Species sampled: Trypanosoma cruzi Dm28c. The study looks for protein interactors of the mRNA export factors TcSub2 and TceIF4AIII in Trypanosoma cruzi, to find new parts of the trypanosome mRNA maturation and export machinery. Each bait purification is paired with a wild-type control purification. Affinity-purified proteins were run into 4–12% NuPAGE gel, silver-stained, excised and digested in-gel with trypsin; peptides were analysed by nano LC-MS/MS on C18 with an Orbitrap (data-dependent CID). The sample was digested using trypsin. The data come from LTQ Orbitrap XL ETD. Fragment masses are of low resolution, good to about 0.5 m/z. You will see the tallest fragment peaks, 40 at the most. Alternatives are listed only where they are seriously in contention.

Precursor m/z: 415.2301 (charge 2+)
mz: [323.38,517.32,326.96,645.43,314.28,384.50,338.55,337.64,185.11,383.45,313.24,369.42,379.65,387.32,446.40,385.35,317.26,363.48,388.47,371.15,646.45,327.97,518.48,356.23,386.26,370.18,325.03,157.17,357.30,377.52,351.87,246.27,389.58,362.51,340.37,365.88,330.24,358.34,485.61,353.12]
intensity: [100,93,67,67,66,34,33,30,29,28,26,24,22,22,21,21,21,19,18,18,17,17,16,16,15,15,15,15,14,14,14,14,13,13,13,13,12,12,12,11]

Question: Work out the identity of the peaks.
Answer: a2 or y1-18 at 157.17, b2 at 185.11, y2 at 246.27, b3 at 313.24, y3 at 317.26, y6^2 at 323.38, y4 at 446.40, y5 at 517.32, y5 iso1 at 518.48, y6 at 645.43, y6 iso1 at 646.45

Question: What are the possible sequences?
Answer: ALQAEAAR
Confidence: very strong
Also possible: none

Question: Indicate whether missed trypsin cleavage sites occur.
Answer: No missed cleavages.

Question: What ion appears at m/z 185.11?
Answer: m/z: 185.11 | Ion: b2 | Description: the first 2 residues (AL), charge 1+